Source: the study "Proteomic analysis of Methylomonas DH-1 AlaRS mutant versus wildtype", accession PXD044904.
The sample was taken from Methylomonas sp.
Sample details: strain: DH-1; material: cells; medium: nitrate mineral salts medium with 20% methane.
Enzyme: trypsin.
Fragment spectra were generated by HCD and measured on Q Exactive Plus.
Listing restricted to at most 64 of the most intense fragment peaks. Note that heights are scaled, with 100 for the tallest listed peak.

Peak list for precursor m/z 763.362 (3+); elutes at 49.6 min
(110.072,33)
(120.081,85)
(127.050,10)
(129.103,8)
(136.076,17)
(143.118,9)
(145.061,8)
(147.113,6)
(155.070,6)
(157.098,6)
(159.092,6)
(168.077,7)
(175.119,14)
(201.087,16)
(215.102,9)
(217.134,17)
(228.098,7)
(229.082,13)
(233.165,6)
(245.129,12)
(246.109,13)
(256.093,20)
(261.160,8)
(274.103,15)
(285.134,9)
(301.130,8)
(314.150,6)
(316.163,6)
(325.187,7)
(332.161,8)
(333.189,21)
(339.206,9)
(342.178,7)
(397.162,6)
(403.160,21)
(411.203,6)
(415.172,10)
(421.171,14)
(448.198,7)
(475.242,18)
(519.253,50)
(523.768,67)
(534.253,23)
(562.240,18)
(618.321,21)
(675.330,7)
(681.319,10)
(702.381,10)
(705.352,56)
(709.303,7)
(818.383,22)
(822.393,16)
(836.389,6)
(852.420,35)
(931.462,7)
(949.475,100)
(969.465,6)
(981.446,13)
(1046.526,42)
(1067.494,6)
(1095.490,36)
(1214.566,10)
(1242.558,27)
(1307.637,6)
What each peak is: 175.119 is y1; 333.189 is y3; 519.253 is y5; 618.321 is y6; 705.352 is y7; 852.420 is y8; 949.475 is y9; 475.242 is y9^2; 1046.526 is y10; 523.768 is y10^2; 1307.637 is y12; 274.103 is b2; 421.171 is b3; 534.253 is b4; 681.319 is b5; 818.383 is b6; 981.446 is b7; 1095.490 is b8; 1242.558 is b9; 316.163 is y3-NH3; 931.462 is y9-H2O; 256.093 is b2-H2O; 403.160 is b3-H2O; 145.061 is a1; 246.109 is a2; 1067.494 is a8; 1214.566 is a9; 129.103 is int(VG-CO); 157.098 is int(VG); 217.134 is int(FP-CO); 233.165 is int(FL-CO); 245.129 is int(FP); 261.160 is int(FL); 285.134 is int(FH); 301.130 is int(HY); 314.150 is int(PFS-H2O); 332.161 is int(PFS); 342.178 is int(FPP); 415.172 is int(HYN); 448.198 is int(FHY); 562.240 is int(FHYN); 110.072 is imm H; 120.081 is imm F; 136.076 is imm Y
Ranked matches: {"(+57.02)-DTFLFHYNFPPFSVGETGR": 0.70}
Neutral mass: 2287.064 Da